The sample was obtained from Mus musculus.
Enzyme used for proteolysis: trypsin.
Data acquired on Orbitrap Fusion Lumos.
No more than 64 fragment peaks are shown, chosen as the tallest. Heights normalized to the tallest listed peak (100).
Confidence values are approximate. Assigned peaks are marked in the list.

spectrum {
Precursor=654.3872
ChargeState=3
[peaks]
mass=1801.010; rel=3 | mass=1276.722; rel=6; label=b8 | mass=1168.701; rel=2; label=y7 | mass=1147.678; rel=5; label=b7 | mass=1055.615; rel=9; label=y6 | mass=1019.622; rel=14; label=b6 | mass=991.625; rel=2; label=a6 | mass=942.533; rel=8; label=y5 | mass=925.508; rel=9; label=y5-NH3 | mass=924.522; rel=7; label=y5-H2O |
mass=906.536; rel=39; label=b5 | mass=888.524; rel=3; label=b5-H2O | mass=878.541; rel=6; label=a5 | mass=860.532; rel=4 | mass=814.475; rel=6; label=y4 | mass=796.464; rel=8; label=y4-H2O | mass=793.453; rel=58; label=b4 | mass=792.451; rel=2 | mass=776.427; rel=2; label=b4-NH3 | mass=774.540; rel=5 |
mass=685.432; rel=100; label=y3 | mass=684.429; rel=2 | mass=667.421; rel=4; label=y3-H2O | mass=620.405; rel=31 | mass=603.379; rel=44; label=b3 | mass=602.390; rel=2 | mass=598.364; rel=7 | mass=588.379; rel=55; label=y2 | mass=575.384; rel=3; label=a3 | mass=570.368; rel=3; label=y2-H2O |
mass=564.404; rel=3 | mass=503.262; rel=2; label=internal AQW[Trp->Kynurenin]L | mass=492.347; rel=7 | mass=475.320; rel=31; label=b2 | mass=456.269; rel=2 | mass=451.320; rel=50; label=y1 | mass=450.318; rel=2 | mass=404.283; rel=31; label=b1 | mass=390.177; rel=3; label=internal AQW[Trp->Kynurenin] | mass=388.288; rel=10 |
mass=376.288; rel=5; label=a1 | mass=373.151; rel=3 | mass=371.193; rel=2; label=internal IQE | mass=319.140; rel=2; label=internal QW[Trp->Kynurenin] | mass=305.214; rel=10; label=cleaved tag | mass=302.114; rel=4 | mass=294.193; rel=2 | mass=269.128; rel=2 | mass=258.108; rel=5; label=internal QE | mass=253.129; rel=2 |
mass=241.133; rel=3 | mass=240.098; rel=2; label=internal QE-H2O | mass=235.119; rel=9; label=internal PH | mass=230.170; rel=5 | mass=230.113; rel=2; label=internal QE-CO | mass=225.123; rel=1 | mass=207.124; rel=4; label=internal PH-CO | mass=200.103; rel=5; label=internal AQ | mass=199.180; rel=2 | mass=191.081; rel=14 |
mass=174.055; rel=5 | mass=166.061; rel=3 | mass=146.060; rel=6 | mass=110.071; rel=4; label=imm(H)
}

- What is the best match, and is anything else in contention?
  [TMTpro]-VAQW[Trp->Kynurenin]LIQEPHK[TMTpro] (very likely)

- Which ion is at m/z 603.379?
  Ion: b3. m/z: 603.379. Corresponds to the first 3 residues (VAQ), charge 1+.